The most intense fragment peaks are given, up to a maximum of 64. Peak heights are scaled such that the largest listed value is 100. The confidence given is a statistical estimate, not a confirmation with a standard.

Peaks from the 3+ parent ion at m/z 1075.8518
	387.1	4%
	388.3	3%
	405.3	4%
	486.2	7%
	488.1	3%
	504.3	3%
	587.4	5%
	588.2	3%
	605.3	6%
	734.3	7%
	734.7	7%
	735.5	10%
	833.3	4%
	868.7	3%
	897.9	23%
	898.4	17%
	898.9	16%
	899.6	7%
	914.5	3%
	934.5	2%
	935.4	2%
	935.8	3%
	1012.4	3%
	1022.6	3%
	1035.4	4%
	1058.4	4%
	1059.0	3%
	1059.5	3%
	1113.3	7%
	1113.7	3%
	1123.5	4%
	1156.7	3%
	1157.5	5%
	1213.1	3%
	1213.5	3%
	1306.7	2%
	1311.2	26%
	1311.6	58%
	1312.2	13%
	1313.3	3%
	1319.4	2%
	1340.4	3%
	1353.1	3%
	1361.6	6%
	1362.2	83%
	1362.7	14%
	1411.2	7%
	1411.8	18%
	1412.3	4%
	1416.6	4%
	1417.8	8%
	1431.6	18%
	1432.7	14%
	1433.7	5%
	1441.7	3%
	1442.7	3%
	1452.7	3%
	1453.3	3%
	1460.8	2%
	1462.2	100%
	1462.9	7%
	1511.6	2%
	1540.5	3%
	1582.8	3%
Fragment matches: y9 (1022.6); y10 +T (1123.5); y13 +TGC[+57.0215] (1441.7); y20^2+ (1113.3); y21^2+ +S (1156.7); y24^2+ +PVI (1311.6); y25^2+ +T (1362.2); y26^2+ +V (1411.2); y27^2+ +T (1462.2); b4 (405.3); b5 +V (504.3); b6 +T (605.3); b9 +PVI (914.5); b11 +SR (1157.5); b4-H2O (387.1); b5-H2O (486.2); b27-H2O^2+ or b27-NH3^2+ (1431.6); y13 iso1 (1442.7)
Likeliest peptide: M[+15.9949]GVTVTPVISRPEGTGWTGC[+57.0215]TGYVQEVAEK
Est. probability: 90%
Modifications: oxidation on M1 and carbamidomethylation on C20
Chemical formula: C139H221N37O47S2
Calculated mass: 3224.5482 Da
Intensity explained: 53%
Cleavages seen: 10 of 29
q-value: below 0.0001
Source protein: FAD-binding FR-type domain-containing protein (AB1Y20_022944, A0AB34JF99)
Location: 208-237
Protein's organism: Prymnesium parvum
Measured neutral mass: 3224.534 Da

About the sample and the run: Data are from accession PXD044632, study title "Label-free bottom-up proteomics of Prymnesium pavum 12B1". Source organism: Prymnesium parvum. Conditions of this sample: strain: 12B1; material: lyophilized cell pellet; extract: tryptic peptides (urea/SDS lysate). The peptides come from proteins digested with trypsin. Peptides were fragmented with CID and the spectra were recorded on Orbitrap Fusion. Expect fragment mass errors of up to 0.5 m/z.